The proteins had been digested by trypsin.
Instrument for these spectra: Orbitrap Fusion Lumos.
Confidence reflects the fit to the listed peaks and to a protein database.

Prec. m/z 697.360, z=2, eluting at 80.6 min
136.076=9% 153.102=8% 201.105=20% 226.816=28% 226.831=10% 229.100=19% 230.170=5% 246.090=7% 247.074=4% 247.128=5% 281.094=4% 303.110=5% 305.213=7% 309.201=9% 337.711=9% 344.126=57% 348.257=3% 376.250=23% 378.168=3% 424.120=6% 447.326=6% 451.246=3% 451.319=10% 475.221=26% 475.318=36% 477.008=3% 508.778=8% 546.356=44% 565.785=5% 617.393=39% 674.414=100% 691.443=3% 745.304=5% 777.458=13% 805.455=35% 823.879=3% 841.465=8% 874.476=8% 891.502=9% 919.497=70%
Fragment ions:
- 247.128: y2
- 378.168: y3
- 475.221: y4
- 376.250: b1
- 475.318: b2
- 546.356: b3
- 617.393: b4
- 674.414: b5
- 805.455: b6
- 919.497: b7
- 348.257: a1
- 447.326: a2
- 777.458: a6
- 891.502: a7
- 201.105: internal-PM-CO
- 229.100: internal-PM
- 246.090: internal-MN
- 247.074: internal-MD
- 303.110: internal-GMN
- 344.126: internal-PMD
- 305.213: whole tag
Candidates:
* [TMTpro]-AVAAGMNPMDL: 0.99
PTMs: a TMTpro tag on the N-terminus; Formula: C53[13C]7H101N13[15N]2O18S2; Calculated mass: 1392.7066 Da; Matched intensity: 79%; Bonds covered: 9 of 10; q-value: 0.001